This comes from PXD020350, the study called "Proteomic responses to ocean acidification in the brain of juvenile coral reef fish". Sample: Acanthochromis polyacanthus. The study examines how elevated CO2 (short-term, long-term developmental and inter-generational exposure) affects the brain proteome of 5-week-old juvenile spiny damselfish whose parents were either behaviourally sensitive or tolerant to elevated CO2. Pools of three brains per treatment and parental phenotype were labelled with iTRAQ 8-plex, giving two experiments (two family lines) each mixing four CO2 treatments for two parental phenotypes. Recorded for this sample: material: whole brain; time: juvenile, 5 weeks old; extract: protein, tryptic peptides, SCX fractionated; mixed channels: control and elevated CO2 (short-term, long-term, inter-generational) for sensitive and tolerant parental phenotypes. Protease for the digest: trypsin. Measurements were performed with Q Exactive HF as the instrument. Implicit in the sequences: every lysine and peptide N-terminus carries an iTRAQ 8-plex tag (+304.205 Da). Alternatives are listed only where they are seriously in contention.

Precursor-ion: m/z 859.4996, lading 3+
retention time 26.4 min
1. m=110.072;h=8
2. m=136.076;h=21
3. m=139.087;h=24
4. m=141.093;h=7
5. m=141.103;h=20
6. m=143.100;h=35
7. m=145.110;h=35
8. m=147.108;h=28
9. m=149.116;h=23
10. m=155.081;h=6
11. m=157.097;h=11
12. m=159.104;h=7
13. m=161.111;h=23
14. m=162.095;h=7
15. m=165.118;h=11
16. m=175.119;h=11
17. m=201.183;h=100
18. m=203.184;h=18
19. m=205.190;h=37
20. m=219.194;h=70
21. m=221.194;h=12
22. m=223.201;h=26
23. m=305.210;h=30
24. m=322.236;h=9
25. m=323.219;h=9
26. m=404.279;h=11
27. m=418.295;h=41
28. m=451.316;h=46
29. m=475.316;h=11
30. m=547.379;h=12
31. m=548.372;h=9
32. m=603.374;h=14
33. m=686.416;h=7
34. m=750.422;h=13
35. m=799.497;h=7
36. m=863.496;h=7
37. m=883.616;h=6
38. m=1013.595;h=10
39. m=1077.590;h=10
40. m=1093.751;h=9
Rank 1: LGQM[Oxidation]IVDYENPLKK, very strong
Elemental formula: C95[13C]21H194N27[15N]3O32S
Monoisotopic mass: 2575.4812 Da
Error: -1.6 ppm
Matched intensity: 29%
Cleavages seen: 8 of 13
Neutral mass: 2575.477 Da
Peak labels: y1+ (451.316) | b1+ (418.295) | intact tag (305.210) | imm. Y (136.076) | b3+ (603.374) | y4++ (547.379) | b2+ (475.316) | b7+ (1077.590) | b7-CH4SO+ (1013.595) | y4+ (1093.751) | b4-CH4SO+ (686.416) | b5+ (863.496) | b5-CH4SO+ (799.497) | y2+ (883.616)